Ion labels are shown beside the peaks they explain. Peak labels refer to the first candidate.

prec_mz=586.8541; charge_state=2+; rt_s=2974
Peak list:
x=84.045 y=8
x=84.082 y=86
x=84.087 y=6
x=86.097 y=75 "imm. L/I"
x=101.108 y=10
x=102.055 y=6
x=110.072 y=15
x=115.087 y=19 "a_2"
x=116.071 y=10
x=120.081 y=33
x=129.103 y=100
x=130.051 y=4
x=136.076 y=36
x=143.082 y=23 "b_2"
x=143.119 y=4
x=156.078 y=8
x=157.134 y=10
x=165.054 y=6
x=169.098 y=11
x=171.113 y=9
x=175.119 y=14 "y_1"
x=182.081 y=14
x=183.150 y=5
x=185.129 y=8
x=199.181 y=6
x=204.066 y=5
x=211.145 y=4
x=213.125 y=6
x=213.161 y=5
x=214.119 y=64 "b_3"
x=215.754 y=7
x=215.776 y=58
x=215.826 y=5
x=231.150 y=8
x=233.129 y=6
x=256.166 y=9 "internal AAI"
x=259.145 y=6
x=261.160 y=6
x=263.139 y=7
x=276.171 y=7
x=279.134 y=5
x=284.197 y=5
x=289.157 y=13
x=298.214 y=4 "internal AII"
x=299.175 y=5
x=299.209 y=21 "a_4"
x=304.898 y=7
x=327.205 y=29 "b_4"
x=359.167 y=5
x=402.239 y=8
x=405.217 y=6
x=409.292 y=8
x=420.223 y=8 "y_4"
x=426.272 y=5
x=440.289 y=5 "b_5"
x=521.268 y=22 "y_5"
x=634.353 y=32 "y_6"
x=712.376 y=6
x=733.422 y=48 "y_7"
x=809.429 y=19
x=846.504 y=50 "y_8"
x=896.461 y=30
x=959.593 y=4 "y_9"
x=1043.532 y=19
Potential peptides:
  AAAIIVITTSGR	0.99
Modifications: none
Theoretical neutral mass: 1171.6925 Da
Share of listed intensity explained: 39%

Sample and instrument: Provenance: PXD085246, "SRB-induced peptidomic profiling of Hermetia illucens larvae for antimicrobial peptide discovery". The sample material stems from Hermetia illucens. Sample details: material: whole larvae; time: fifth-instar larvae, 24 h after challenge; treatment: untreated control; extract: 8 M urea lysate, ultrafiltration filtrate (peptides). Sample preparation did not include digestion with a protease. Tandem mass spectra were obtained on Q Exactive HF-X by means of HCD fragmentation.